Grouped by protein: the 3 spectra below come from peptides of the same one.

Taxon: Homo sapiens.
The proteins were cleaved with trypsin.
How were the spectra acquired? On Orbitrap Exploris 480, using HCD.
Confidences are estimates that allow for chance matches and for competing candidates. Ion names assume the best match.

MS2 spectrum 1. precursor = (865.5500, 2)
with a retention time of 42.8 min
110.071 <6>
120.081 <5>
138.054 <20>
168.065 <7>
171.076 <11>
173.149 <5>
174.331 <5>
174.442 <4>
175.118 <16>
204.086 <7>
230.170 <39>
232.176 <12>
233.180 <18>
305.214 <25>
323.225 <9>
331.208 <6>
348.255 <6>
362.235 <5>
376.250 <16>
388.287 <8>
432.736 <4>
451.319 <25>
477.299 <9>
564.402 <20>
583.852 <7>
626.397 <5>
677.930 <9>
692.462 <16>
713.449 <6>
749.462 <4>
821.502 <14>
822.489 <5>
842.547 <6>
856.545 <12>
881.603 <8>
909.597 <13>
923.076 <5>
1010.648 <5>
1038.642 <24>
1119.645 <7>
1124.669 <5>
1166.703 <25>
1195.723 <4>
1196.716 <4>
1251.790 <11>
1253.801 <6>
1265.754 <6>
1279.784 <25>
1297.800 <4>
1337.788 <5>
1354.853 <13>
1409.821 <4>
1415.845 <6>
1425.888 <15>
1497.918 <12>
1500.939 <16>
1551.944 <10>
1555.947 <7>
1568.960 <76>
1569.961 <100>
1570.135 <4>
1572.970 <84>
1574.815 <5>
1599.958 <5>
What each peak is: y1 = 451.319, y2 = 564.402, y3 = 692.462, y4 = 821.502, y5 = 1253.801, y6 = 1354.853, y6++ = 677.930, b1 = 376.250, b2 = 477.299, b3 = 909.597, b4 = 1038.642, b5 = 1166.703, b5++ = 583.852, b6 = 1279.784, a1 = 348.255, a3 = 881.603, a4 = 1010.648, a6 = 1251.790, precursor-H2O++ = 856.545, whole tag = 305.214
Possible identities:
1. (tmtpro)-ATK(tmtpro)EQLK(tmtpro) (99%)

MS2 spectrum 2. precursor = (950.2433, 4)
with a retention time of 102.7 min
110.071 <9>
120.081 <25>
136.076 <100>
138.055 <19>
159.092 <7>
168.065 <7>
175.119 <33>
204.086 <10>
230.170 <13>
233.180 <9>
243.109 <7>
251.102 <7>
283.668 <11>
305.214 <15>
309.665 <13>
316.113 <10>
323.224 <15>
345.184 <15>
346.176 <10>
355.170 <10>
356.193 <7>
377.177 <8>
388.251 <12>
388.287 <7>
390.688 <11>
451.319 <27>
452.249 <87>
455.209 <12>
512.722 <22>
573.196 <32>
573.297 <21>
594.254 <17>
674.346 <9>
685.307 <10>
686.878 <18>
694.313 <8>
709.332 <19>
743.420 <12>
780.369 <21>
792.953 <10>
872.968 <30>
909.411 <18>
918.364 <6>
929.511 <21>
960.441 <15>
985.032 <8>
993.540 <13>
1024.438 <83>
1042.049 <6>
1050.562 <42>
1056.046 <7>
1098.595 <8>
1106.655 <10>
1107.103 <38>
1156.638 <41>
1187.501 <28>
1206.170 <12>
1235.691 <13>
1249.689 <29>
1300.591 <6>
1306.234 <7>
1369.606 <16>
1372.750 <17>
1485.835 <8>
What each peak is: y1 = 175.119, y3 = 377.177, y5 = 573.297, y6 = 674.346, y7 = 1106.655, y8 = 1235.691, y9 = 1372.750, y9++ = 686.878, y10 = 1485.835, y10++ = 743.420, y11++ = 792.953, y12++ = 872.968, y13++ = 929.511, y14++ = 993.540, y15++ = 1050.562, y16++ = 1107.103, y17++ = 1156.638, y18++ = 1206.170, y19++ = 1249.689, y20++ = 1306.234, b1 = 452.249, b3 = 709.332, b4 = 780.369, b5 = 909.411, b6 = 1024.438, b7 = 1187.501, b8 = 1300.591, y14-NH3++ = 985.032, y15-NH3++ = 1042.049, y16-NH3++ = 1098.595, b6-CH4SO = 960.441, b9-H2O = 1369.606, internal NQ = 243.109, internal AED = 316.113, internal LNQ = 356.193, internal PC(cam)AED = 573.196, imm. H = 110.071, imm. Y = 136.076, whole tag = 305.214
Possible identities:
1. (tmtpro)-M(ox)PC(cam)AEDYLSVVLNQLC(cam)VLHEK(tmtpro)TPVSDR (99%)

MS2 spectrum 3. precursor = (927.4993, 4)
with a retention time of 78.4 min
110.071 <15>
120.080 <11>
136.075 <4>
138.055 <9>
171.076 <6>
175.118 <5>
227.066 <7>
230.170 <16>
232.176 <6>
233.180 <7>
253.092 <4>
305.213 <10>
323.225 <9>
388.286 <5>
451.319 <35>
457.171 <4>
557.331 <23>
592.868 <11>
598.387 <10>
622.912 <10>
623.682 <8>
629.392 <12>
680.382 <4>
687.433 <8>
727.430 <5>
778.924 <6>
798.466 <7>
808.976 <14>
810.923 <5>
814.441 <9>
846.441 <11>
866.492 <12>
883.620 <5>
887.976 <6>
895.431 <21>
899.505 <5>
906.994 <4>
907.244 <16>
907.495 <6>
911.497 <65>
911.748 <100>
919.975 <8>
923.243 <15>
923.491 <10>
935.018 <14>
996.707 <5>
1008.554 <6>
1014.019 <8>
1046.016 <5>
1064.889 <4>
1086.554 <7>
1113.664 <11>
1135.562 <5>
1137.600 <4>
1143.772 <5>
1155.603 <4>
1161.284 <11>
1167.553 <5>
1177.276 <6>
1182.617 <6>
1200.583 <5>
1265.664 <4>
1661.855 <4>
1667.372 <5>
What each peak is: y1 = 451.319, y2 = 883.620, y3 = 996.707, y4 = 1143.772, y5++ = 622.912, y6++ = 687.433, y8++ = 808.976, y9++ = 866.492, y10++ = 935.018, y10+++ = 623.682, y11++ = 1008.554, b7 = 1113.664, b7++ = 557.331, b9++ = 680.382, b11++ = 810.923, b12++ = 846.441, b13++ = 919.975, b15++ = 1046.016, b17++ = 1167.553, precursor-CH4SO++++ = 911.497, precursor-NH3++++ = 923.243, imm. H = 110.071, imm. F = 120.080, whole tag = 305.213, precursor-CH4SO++++ 13C = 911.748, precursor-NH3++++ 13C = 923.491
Possible identities:
1. (tmtpro)-LVRPEVDVM(ox)C(cam)TAFHDNEETFLK(tmtpro)K(tmtpro) (99%)

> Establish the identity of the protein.
Albumin (ALB, P02768).

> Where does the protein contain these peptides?
LVRPEVDVMCTAFHDNEETFLKK (139-161), MPCAEDYLSVVLNQLCVLHEKTPVSDR (470-496), ATKEQLK (563-569).

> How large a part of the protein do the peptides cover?
57 of the 609 residues, or 9%.